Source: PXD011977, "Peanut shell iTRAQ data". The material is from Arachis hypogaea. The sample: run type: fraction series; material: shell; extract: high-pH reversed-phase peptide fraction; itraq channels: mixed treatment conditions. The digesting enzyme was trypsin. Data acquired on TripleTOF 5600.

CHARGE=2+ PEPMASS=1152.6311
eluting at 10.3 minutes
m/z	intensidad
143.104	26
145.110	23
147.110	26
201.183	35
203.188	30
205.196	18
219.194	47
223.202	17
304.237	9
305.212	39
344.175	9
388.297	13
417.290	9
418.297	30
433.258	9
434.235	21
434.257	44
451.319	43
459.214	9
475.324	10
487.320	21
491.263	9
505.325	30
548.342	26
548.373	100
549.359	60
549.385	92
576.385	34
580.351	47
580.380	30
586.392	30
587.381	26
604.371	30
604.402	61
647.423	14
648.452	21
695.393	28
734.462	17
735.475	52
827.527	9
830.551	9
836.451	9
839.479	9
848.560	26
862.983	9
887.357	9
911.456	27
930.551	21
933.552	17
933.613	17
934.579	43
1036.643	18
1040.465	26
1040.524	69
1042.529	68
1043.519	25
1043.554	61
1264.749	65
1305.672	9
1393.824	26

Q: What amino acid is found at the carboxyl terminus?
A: The residue is lysine (K).

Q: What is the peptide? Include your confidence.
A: [+304.2054]-EGLK[+304.2054]LDESEDEK[+304.2054]
ID confidence: 0.99
Alternatives: none

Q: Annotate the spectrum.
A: 451.319 (y1+); 580.351 (y2+); 695.393 (y3+); 911.456 (y5+); 1040.524 (y6+); 434.257 (b1+); 604.371 (b3+); 1036.643 (b4+); 1264.749 (b6+); 1393.824 (b7+); 305.212 (whole tag)

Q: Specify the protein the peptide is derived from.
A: Histidine kinase/HSP90-like ATPase domain-containing protein (Ahy_A07g031110, A0A445C2X2), residues 518 to 529; number of other genes with the same peptide: 2.

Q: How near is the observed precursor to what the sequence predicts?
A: The theoretical m/z is 1152.6385, which gives an error of -6.4 ppm.

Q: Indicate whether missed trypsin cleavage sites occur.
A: 1, after K4.

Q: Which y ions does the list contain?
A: y1, y2, y3, y5 and y6.